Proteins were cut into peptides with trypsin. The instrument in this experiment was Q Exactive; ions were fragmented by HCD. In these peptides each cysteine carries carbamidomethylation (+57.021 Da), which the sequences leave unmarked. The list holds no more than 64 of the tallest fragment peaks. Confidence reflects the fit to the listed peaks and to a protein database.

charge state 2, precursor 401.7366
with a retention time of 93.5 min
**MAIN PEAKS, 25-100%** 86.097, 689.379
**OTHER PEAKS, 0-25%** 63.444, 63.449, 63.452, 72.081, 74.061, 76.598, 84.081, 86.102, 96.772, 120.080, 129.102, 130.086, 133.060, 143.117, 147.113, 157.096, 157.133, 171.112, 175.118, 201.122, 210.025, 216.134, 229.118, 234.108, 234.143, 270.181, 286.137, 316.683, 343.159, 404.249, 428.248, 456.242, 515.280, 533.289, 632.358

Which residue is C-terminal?
Lysine, K.

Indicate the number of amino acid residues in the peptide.
8 residues.

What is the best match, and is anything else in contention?
1. LGVEGISK: 99%

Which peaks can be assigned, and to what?
72.081 immonium V, 84.081 immonium K-NH3, 86.097 immonium L/I, 129.102 y1-H2O, 130.086 y1-NH3, 143.117 a2, 147.113 y1, 157.096 internal-GV, 171.112 b2, 201.122 internal-IS, 216.134 y2-H2O, 229.118 internal-VE, 234.143 y2, 270.181 b3, 286.137 internal-GVE, 316.683 y6^2, 343.159 internal-GVEG, 404.249 y4, 428.248 a5, 456.242 b5, 515.280 y5-H2O, 533.289 y5, 632.358 y6, 689.379 y7

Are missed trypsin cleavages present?
No, none.

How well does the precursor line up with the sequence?
By calculation the m/z is 401.7371, which means an error of -1.2 ppm.

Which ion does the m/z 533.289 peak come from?
The ion at m/z 533.289 is y5, corresponding to the last 5 residues (EGISK), charge 1+.

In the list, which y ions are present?
y1, y2, y4, y5, y6 and y7.